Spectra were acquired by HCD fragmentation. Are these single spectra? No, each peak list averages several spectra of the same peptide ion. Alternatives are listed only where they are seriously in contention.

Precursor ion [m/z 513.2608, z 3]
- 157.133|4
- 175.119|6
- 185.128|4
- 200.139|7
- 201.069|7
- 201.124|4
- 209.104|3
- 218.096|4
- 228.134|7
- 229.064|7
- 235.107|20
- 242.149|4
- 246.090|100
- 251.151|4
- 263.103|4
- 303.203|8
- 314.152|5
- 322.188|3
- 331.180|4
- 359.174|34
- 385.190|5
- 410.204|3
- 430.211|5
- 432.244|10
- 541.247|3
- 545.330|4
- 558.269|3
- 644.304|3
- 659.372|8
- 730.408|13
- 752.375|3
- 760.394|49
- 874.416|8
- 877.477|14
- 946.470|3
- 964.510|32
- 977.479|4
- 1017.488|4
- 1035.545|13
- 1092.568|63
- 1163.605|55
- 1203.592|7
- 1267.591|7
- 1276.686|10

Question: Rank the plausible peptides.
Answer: M(ox)NIAGASFANIEGVK - near certain

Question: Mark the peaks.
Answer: {"y11": 1092.568, "y12": 1163.605, "y9": 964.510, "int(SF)": 235.107, "y8": 877.477, "y10": 1035.545, "y7": 730.408, "y13": 1276.686, "y4": 432.244, "y6": 659.372, "y3": 303.203, "int(NI)": 228.134, "int(NI-CO)": 200.139, "y5": 545.330, "int(IA)": 185.128, "int(IA-CO)": 157.133, "int(IAG)": 242.149}

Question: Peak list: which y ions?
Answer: y3, y4, y5, y6, y7, y8, y9, y10, y11, y12 and y13.

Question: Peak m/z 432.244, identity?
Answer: m/z 432.244 is labelled y4, which refers to the last 4 residues (EGVK), charge 1+.

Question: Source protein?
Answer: Selenide, water dikinase (selD, P16456), residues 209 to 223.